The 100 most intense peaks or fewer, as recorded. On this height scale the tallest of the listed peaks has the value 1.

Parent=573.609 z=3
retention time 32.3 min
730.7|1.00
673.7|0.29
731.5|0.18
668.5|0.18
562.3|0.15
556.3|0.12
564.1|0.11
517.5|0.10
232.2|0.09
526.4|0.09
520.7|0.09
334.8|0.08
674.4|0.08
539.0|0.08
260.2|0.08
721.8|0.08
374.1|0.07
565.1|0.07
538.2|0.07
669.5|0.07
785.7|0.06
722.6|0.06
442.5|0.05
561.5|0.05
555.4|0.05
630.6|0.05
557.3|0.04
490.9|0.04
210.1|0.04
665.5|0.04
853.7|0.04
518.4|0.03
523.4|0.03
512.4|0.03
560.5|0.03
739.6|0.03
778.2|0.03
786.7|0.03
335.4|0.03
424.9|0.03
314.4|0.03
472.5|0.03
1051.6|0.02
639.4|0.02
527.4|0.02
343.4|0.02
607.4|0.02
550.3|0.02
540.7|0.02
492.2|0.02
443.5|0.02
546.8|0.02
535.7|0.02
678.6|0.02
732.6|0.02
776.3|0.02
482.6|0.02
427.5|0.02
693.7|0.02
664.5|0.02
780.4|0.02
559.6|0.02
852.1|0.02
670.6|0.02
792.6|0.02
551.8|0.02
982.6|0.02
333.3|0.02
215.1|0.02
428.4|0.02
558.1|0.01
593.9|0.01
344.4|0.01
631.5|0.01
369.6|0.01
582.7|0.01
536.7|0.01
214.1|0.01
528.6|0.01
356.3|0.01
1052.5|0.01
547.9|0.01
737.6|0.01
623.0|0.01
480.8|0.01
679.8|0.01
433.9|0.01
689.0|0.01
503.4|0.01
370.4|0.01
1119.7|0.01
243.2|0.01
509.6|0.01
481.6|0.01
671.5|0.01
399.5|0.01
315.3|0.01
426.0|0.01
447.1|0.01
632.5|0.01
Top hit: C[+57.0215]VNPEHENAPEVPVK (99%)
Modifications: carbamidomethylation on C1; Bonds covered: 9 of 14; From protein: Plexin-A1 (Plxna1, P70206); Species: Mus musculus; Neutral mass: 1717.805 Da; Peptide ends: one end was not made by the enzyme; Residues whose order the peaks leave open: P4-E5, H6-E7, P10-E11, P13-K15
Peak annotations:
m/z 232.2: a2
m/z 260.2: b2
m/z 334.8: y6++
m/z 343.4: y3
m/z 442.5: y4
m/z 443.5: y4 13C
m/z 490.9: b8++
m/z 517.5: b9-H2O++
m/z 520.7: y14+++
m/z 526.4: b9++
m/z 560.5: y10++
m/z 639.4: b11++
m/z 668.5: y6
m/z 669.5: y6 13C
m/z 673.7: y12++
m/z 730.7: y13++
m/z 739.6: y7
m/z 853.7: y8
m/z 1051.6: b9
m/z 1052.5: b9 13C

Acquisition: The sample derives from Mus musculus. Recorded for this sample: run type: fraction series; material: brain; extract: whole proteome, in-gel tryptic digest; fraction: 3. The digest was prepared with trypsin. MS2 spectra: CID, acquired on LTQ Orbitrap. The fragment scans are low resolution (about ±0.5 m/z).